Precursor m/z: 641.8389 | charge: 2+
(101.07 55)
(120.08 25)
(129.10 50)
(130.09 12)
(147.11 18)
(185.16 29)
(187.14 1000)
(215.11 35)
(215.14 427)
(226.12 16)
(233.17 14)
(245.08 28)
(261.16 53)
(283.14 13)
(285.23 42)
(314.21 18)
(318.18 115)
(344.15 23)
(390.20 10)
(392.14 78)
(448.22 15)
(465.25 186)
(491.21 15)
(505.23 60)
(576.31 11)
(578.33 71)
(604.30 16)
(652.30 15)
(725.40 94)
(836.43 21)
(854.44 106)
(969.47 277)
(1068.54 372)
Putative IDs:
  TLVDEFLFGNK - 0.99
PTMs: none | Calculated monoisotopic mass: 1281.6605 Da | Error: +2.1 ppm | Explained intensity: 93% | Cleavages seen: 9 of 10 | Protein's organism: Sordaria macrospora | Stretches of unproven order: T1-L2
Assigned peaks:
* 120.08 = imm. F
* 129.10 = y1-H2O+
* 130.09 = y1-NH3+
* 147.11 = y1+
* 187.14 = a2+
* 215.14 = b2+
* 245.08 = internal-DE
* 261.16 = y2+
* 314.21 = b3+
* 318.18 = y3+
* 344.15 = internal-VDE
* 390.20 = internal-EFL
* 392.14 = internal-DEF
* 448.22 = y4-NH3+
* 465.25 = y4+
* 491.21 = internal-VDEF
* 505.23 = internal-DEFL
* 578.33 = y5+
* 725.40 = y6+
* 836.43 = y7-H2O+
* 854.44 = y7+
* 969.47 = y8+
* 1068.54 = y9+

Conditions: Origin (species): Sordaria macrospora. The sample: strain: R19027 (wild type); genotype: wild type; genome: PRJNA391581; material: mycelium; time: 7 days; medium: BMM liquid medium; method: trypsin digestion, pH 8. The protein sample was treated with trypsin for digestion.